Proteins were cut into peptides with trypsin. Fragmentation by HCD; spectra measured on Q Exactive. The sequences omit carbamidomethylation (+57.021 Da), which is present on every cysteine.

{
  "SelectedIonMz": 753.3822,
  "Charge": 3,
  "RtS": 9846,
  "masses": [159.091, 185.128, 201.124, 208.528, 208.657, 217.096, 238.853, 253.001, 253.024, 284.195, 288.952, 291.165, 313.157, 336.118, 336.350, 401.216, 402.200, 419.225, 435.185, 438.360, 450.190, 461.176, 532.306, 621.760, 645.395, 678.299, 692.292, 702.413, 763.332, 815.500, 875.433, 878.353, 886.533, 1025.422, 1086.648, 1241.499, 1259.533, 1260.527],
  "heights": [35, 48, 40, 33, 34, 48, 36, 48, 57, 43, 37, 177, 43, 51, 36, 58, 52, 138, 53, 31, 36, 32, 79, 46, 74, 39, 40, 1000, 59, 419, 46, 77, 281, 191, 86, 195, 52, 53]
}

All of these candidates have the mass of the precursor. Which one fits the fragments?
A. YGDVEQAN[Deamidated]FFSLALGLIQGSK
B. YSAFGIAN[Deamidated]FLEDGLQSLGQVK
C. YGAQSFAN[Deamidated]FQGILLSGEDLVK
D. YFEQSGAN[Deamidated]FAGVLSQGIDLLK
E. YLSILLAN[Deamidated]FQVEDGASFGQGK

It is A, YGDVEQAN[Deamidated]FFSLALGLIQGSK. Per candidate, the matched b and y ions number 15 for A, 0 for B, 1 for C, 0 for D and 0 for E.

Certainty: 0.95
Identified fragments:
mz,ion
185.128,int(LA)
201.124,int(SL)
284.195,int(LGL)
291.165,y3
336.118,b3
401.216,y4-H2O
402.200,y4-NH3
419.225,y4
435.185,b4
532.306,y5
645.395,y6
692.292,b6
702.413,y7
763.332,b7
815.500,y8
878.353,b8
886.533,y9
1025.422,b9
1086.648,y11
1241.499,b11-H2O
1259.533,b11
1260.527,b11 13C